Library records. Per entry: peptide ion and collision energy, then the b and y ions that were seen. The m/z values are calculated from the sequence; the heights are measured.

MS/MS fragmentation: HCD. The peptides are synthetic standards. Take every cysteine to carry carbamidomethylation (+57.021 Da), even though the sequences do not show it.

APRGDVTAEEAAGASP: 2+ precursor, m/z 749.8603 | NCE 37
m/z 116.071: 927 [y1]
m/z 169.097: 13 [b2]
m/z 203.103: 927 [y2]
m/z 274.140: 14 [y3]
m/z 325.198: 44 [b3]
m/z 384.704: 164 [b8++]
m/z 402.198: 12 [y5]
m/z 449.225: 467 [b9++]
m/z 497.247: 215 [b5]
m/z 513.746: 999 [b10++]
m/z 549.265: 370 [b11++]
m/z 584.783: 43 [b12++]
m/z 596.315: 160 [b6]
m/z 613.294: 38 [b13++]
m/z 697.363: 320 [b7]
m/z 768.400: 456 [b8]
m/z 897.442: 522 [b9]
m/z 1026.485: 415 [b10]
m/z 1097.522: 234 [b11]
m/z 1168.559: 142 [b12]
m/z 1225.581: 231 [b13]
m/z 1296.618: 158 [b14]
m/z 1383.650: 56 [b15]

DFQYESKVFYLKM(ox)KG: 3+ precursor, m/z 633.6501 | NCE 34
m/z 204.134: 341 [y2]
m/z 240.136: 67 [y4++]
m/z 263.103: 686 [b2]
m/z 351.170: 592 [y3]
m/z 378.210: 57 [y6++]
m/z 391.161: 379 [b3]
m/z 451.744: 142 [y7++]
m/z 479.265: 482 [y4]
m/z 501.278: 58 [y8++]
m/z 565.326: 140 [y9++]
m/z 592.349: 318 [y5]
m/z 608.842: 299 [y10++]
m/z 673.363: 297 [y11++]
m/z 683.267: 63 [b5]
m/z 754.895: 777 [y12++]
m/z 755.412: 999 [y6]
m/z 818.924: 226 [y13++]
m/z 902.480: 400 [y7]
m/z 997.463: 102 [b8]
m/z 1001.549: 180 [y8]
m/z 1216.676: 75 [y10]

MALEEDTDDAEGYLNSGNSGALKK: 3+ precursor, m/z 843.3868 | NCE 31
m/z 147.113: 93 [y1]
m/z 203.085: 999 [b2]
m/z 275.208: 115 [y2]
m/z 316.169: 414 [b3]
m/z 388.292: 66 [y3]
m/z 431.243: 26 [y9++]
m/z 445.212: 136 [b4]
m/z 459.329: 21 [y4]
m/z 488.265: 70 [y10++]
m/z 516.350: 71 [y5]
m/z 544.807: 58 [y11++]
m/z 574.254: 49 [b5]
m/z 603.382: 88 [y6]
m/z 626.338: 50 [y12++]
m/z 654.849: 104 [y13++]
m/z 689.281: 18 [b6]
m/z 717.425: 57 [y7]
m/z 719.370: 52 [y14++]
m/z 754.889: 145 [y15++]
m/z 774.447: 191 [y8]
m/z 812.402: 114 [y16++]
m/z 861.479: 283 [y9]
m/z 869.916: 136 [y17++]
m/z 920.440: 228 [y18++]
m/z 975.522: 519 [y10]
m/z 977.953: 310 [y19++]
m/z 1020.383: 42 [b9]
m/z 1042.474: 440 [y20++]
m/z 1088.606: 332 [y11]
m/z 1091.420: 25 [b10]
m/z 1106.996: 373 [y21++]
m/z 1163.538: 222 [y22++]
m/z 1199.056: 93 [y23++]
m/z 1220.462: 19 [b11]
m/z 1251.669: 84 [y12]
m/z 1277.484: 51 [b12]
m/z 1308.691: 318 [y13]
m/z 1437.733: 140 [y14]
m/z 1508.770: 76 [y15]
m/z 1623.797: 34 [y16]
m/z 1738.824: 20 [y17]

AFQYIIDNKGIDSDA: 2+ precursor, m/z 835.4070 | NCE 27
m/z 205.082: 203 [y2]
m/z 219.113: 325 [b2]
m/z 347.171: 999 [b3]
m/z 407.141: 130 [y4]
m/z 510.235: 647 [b4]
m/z 577.246: 52 [y6]
m/z 623.319: 331 [b5]
m/z 632.340: 60 [b11++]
m/z 705.341: 104 [y7]
m/z 733.370: 46 [b13++]
m/z 736.403: 76 [b6]
m/z 790.883: 46 [b14++]
m/z 819.384: 297 [y8]
m/z 934.411: 495 [y9]
m/z 1047.495: 993 [y10]
m/z 1150.589: 68 [b10]
m/z 1160.579: 488 [y11]
m/z 1263.673: 158 [b11]
m/z 1323.643: 409 [y12]
m/z 1378.700: 77 [b12]

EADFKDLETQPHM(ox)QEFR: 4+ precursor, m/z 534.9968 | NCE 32
m/z 175.119: 155 [y1]
m/z 201.087: 21 [b2]
m/z 226.119: 36 [y3++]
m/z 322.187: 179 [y2]
m/z 432.195: 271 [y6++]
m/z 451.230: 32 [y3]
m/z 480.721: 999 [y7++]
m/z 558.935: 114 [y13+++]
m/z 579.289: 149 [y4]
m/z 595.275: 208 [y9++]
m/z 607.958: 37 [y14+++]
m/z 646.300: 156 [y15+++]
m/z 659.796: 138 [y10++]
m/z 669.979: 38 [y16+++]
m/z 716.338: 90 [y11++]
m/z 726.324: 119 [y5]
m/z 773.851: 83 [y12++]
m/z 863.383: 44 [y6]
m/z 960.436: 303 [y7]

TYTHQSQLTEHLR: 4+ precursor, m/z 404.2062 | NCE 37
m/z 175.119: 660 [y1]
m/z 213.135: 222 [y3++]
m/z 265.118: 30 [b2]
m/z 288.203: 472 [y2]
m/z 328.180: 68 [y5++]
m/z 425.262: 852 [y3]
m/z 554.305: 624 [y4]
m/z 655.352: 999 [y5]
m/z 768.436: 294 [y6]
m/z 896.495: 65 [y7]
m/z 983.527: 88 [y8]
m/z 1111.585: 66 [y9]

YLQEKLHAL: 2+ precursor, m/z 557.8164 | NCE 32
m/z 132.102: 179 [y1]
m/z 203.139: 340 [y2]
m/z 277.155: 691 [b2]
m/z 340.198: 797 [y3]
m/z 405.213: 198 [b3]
m/z 419.743: 438 [y7++]
m/z 453.282: 291 [y4]
m/z 456.751: 318 [b7++]
m/z 476.285: 769 [y8++]
m/z 492.269: 251 [b8++]
m/z 534.256: 67 [b4]
m/z 581.377: 366 [y5]
m/z 662.351: 135 [b5]
m/z 710.420: 693 [y6]
m/z 775.435: 148 [b6]
m/z 838.478: 999 [y7]
m/z 912.494: 134 [b7]
m/z 951.562: 255 [y8]
m/z 983.531: 13 [b8]

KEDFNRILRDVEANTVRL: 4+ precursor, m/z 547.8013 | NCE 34
m/z 132.102: 31 [y1]
m/z 187.090: 2 [b3++]
m/z 244.663: 7 [y4++]
m/z 258.145: 10 [b2]
m/z 288.203: 21 [y2]
m/z 301.685: 3 [y5++]
m/z 373.172: 26 [b3]
m/z 387.271: 44 [y3]
m/z 395.696: 11 [b6++]
m/z 429.898: 31 [b10+++]
m/z 452.238: 3 [b7++]
m/z 462.921: 2 [b11+++]
m/z 488.319: 61 [y4]
m/z 505.935: 21 [b12+++]
m/z 508.780: 6 [b8++]
m/z 518.974: 4 [y13+++]
m/z 529.614: 14 [b13+++]
m/z 556.988: 12 [y14+++]
m/z 567.629: 23 [b14+++]
m/z 586.823: 9 [y10++]
m/z 586.830: 9 [b9++]
m/z 601.311: 19 [b15+++]
m/z 602.362: 46 [y5]
m/z 606.011: 222 [y15+++]
m/z 643.365: 24 [y11++]
m/z 644.344: 345 [b10++]
m/z 644.353: 345 [y16+++]
m/z 673.399: 45 [y6]
m/z 686.368: 9 [b17+++]
m/z 687.368: 999 [y17+++]
m/z 699.907: 27 [y12++]
m/z 758.399: 9 [b12++]
m/z 793.918: 11 [b13++]
m/z 802.442: 13 [y7]
m/z 850.939: 7 [b14++]
m/z 901.510: 19 [y8]
m/z 1016.537: 4 [y9]
m/z 1016.552: 4 [b8]

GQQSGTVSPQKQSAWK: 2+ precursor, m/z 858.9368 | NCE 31
m/z 147.113: 383 [y1]
m/z 186.087: 405 [b2]
m/z 314.146: 104 [b3]
m/z 333.192: 390 [y2]
m/z 491.261: 194 [y4]
m/z 619.320: 148 [y5]
m/z 702.367: 205 [y13++]
m/z 766.397: 405 [y14++]
m/z 972.526: 999 [y8]
m/z 1059.558: 932 [y9]
m/z 1158.627: 207 [y10]
m/z 1316.696: 328 [y12]
m/z 1403.728: 166 [y13]

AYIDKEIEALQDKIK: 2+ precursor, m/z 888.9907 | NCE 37
m/z 147.113: 486 [y1]
m/z 235.108: 999 [b2]
m/z 260.197: 159 [y2]
m/z 388.292: 251 [y3]
m/z 503.319: 178 [y4]
m/z 720.356: 373 [b6]
m/z 815.499: 111 [y7]
m/z 944.541: 317 [y8]
m/z 1057.625: 509 [y9]
m/z 1186.668: 454 [y10]
m/z 1429.790: 181 [y12]

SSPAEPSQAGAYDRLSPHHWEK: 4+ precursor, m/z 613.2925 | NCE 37
m/z 147.113: 518 [y1]
m/z 175.071: 95 [b2]
m/z 276.155: 201 [y2]
m/z 300.150: 101 [y4++]
m/z 462.235: 700 [y3]
m/z 595.315: 230 [y9++]
m/z 599.294: 515 [y4]
m/z 660.322: 393 [y17+++]
m/z 734.360: 239 [y11++]
m/z 759.366: 212 [y20+++]
m/z 769.879: 155 [y12++]
m/z 798.389: 684 [y13++]
m/z 833.405: 164 [y6]
m/z 833.908: 999 [y14++]
m/z 897.937: 327 [y15++]
m/z 941.453: 967 [y16++]
m/z 989.980: 400 [y17++]

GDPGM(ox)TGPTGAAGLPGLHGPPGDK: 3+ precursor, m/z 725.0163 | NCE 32
m/z 147.113: 95 [y1]
m/z 173.056: 18 [b2]
m/z 262.140: 25 [y2]
m/z 270.108: 26 [b3]
m/z 319.161: 23 [y3]
m/z 327.130: 50 [b4]
m/z 354.177: 125 [y7++]
m/z 410.719: 15 [y8++]
m/z 416.214: 69 [y4]
m/z 439.230: 31 [y9++]
m/z 474.165: 122 [b5]
m/z 487.756: 898 [y10++]
m/z 513.267: 242 [y5]
m/z 544.298: 49 [y11++]
m/z 570.288: 391 [y6]
m/z 572.809: 47 [y12++]
m/z 575.213: 67 [b6]
m/z 608.328: 62 [y13++]
m/z 632.234: 47 [b7]
m/z 643.846: 13 [y14++]
m/z 672.357: 61 [y15++]
m/z 707.347: 227 [y7]
m/z 722.881: 23 [y16++]
m/z 771.407: 200 [y17++]
m/z 799.918: 176 [y18++]
m/z 802.380: 12 [b18++]
m/z 850.442: 168 [y19++]
m/z 877.453: 98 [y9]
m/z 879.417: 16 [b20++]
m/z 887.356: 14 [b10]
m/z 923.959: 16 [y20++]
m/z 927.944: 18 [b21++]
m/z 952.470: 45 [y21++]
m/z 974.505: 999 [y10]
m/z 1086.452: 39 [b13]
m/z 1144.611: 152 [y12]
m/z 1199.536: 18 [b14]
m/z 1215.648: 81 [y13]
m/z 1286.685: 17 [y14]
m/z 1343.707: 33 [y15]

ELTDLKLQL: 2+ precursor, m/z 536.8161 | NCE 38
m/z 132.102: 560 [y1]
m/z 243.134: 999 [b2]
m/z 260.160: 254 [y2]
m/z 344.182: 29 [b3]
m/z 373.245: 164 [y3]
m/z 407.239: 17 [b7++]
m/z 459.209: 90 [b4]
m/z 501.340: 674 [y4]
m/z 614.424: 456 [y5]
m/z 700.388: 125 [b6]
m/z 729.451: 240 [y6]
m/z 813.472: 126 [b7]
m/z 830.498: 253 [y7]
m/z 941.530: 10 [b8]

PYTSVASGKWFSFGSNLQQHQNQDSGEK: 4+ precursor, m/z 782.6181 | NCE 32
m/z 147.113: 285 [y1]
m/z 261.123: 999 [b2]
m/z 276.155: 86 [y2]
m/z 333.177: 183 [y3]
m/z 348.156: 36 [y9+++]
m/z 362.171: 425 [b3]
m/z 420.209: 704 [y4]
m/z 446.232: 29 [b9++]
m/z 449.203: 159 [b4]
m/z 521.731: 196 [y9++]
m/z 535.236: 167 [y5]
m/z 539.272: 85 [b10++]
m/z 548.271: 96 [b5]
m/z 619.309: 76 [b6]
m/z 649.790: 41 [y11++]
m/z 663.294: 124 [y6]
m/z 706.332: 204 [y12++]
m/z 706.341: 204 [b7]
m/z 763.353: 123 [y13++]
m/z 763.362: 123 [b8]
m/z 777.337: 301 [y7]
m/z 806.869: 92 [y14++]
m/z 835.380: 420 [y15++]
m/z 860.734: 233 [y23+++]
m/z 891.457: 115 [b9]
m/z 893.756: 63 [y24+++]
m/z 905.396: 236 [y8]
m/z 908.914: 313 [y16++]
m/z 922.767: 140 [y25+++]
m/z 952.430: 533 [y17++]
m/z 956.450: 372 [y26+++]
m/z 1010.804: 133 [y27+++]
m/z 1025.964: 411 [y18++]
m/z 1042.455: 390 [y9]
m/z 1119.004: 299 [y19++]
m/z 1170.513: 162 [y10]
m/z 1211.562: 62 [y21++]
m/z 1224.605: 68 [b11]
m/z 1255.078: 134 [y22++]
m/z 1290.597: 73 [y23++]
m/z 1298.572: 116 [y11]
m/z 1411.656: 49 [y12]